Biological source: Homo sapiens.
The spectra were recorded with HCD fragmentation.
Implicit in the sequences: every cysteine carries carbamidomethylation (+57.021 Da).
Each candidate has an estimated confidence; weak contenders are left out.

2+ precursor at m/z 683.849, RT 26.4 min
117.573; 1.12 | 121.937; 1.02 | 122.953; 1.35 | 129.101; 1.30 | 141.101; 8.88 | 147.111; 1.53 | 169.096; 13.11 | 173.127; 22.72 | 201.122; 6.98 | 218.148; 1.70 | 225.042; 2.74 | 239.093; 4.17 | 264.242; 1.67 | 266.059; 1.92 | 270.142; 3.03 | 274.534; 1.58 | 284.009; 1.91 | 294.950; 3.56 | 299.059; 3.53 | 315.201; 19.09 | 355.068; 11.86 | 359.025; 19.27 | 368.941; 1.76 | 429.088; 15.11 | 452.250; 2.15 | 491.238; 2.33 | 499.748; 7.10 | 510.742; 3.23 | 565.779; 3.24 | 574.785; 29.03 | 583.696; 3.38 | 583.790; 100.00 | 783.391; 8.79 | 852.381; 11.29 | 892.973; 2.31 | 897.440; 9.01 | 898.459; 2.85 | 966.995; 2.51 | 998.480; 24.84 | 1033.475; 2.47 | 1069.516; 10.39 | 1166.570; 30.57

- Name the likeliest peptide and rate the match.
  1) SLPATNTETHPAK - 99%

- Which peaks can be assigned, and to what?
  147.111 → y1
218.148 → y2
315.201 → y3
783.391 → y7
897.440 → y8
998.480 → y9
499.748 → y9²⁺
1069.516 → y10
1166.570 → y11
583.790 → y11²⁺
201.122 → b2
129.101 → y1-H2O
491.238 → y9-NH3²⁺
574.785 → y11-H2O²⁺
452.250 → b5-H2O
173.127 → a2
141.101 → int PA-CO
169.096 → int PA
270.142 → int PAT

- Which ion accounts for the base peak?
  The peak at m/z 583.790 is y11²⁺: the last 11 residues (PATNTETHPAK), charge 2+.

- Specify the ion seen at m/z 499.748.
  At m/z 499.748 the ion is y9²⁺, which denotes the last 9 residues (TNTETHPAK), charge 2+.

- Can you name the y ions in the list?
  y1, y2, y3, y7, y8, y9, y10 and y11.